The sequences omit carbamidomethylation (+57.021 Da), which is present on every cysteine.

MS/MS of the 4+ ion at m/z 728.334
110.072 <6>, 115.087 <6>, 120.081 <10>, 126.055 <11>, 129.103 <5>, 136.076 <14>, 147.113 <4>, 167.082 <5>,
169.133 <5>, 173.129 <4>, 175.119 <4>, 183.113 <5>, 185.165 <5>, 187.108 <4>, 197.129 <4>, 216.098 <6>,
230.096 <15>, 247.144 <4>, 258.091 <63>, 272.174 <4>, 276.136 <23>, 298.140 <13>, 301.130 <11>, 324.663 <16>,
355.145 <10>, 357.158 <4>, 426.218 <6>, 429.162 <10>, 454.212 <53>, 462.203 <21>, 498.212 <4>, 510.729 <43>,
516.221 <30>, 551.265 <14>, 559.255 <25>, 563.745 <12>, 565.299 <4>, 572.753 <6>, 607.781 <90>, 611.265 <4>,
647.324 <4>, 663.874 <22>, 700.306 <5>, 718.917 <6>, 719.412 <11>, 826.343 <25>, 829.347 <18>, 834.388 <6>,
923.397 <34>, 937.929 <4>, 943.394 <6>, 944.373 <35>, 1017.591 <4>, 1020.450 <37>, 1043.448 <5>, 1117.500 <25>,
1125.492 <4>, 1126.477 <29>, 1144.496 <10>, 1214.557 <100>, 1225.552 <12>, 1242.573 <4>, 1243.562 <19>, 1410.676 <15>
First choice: HYTNPSQ[Deamidated]DVTVPCPVPPPPPCCHPR (99%)
Modifications: deamidation on Q7
Explained intensity: 81%
Bonds covered: 16 of 24
Measured neutral mass: 2909.307 Da
Residues the ladder does not order: H1-Y2, T3-N4, P5-S6, P12-C13, P14-V15, P20-H23
Assignments:
mz,ion
1214.557,y10
607.781,y10++
258.091,internal PC
454.212,internal VPCP
510.729,y8++
1020.450,y8
944.373,b8
923.397,y7
516.221,b4
1126.477,b10-H2O
826.343,y6
1117.500,y9
559.255,y9++
462.203,y7++
1243.562,b11
829.347,b7
230.096,internal PC-CO
1410.676,y12
551.265,internal PCPVP
136.076,imm(Y)
1225.552,b11-H2O
563.745,b10-H2O++
301.130,b2
355.145,internal PCP
429.162,internal PSQ[Deamidated]D
1144.496,b10
572.753,b10++
216.098,internal TN
110.072,imm(H)
834.388,y14++
169.133,internal VP-CO
1043.448,b9
700.306,b6
197.129,internal VP
175.119,y1
357.158,internal VPC
498.212,b4-H2O
272.174,y2

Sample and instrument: The biological source of the sample is Homo sapiens. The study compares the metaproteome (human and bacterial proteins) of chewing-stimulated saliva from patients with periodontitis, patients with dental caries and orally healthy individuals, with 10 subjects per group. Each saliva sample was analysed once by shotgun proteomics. Recorded for this sample: material: stimulated saliva; extract: LysC and trypsin digest; method: nano-LC C18 reversed phase, Q Exactive HF, top12 DDA HCD. MS2 fragmentation method: HCD.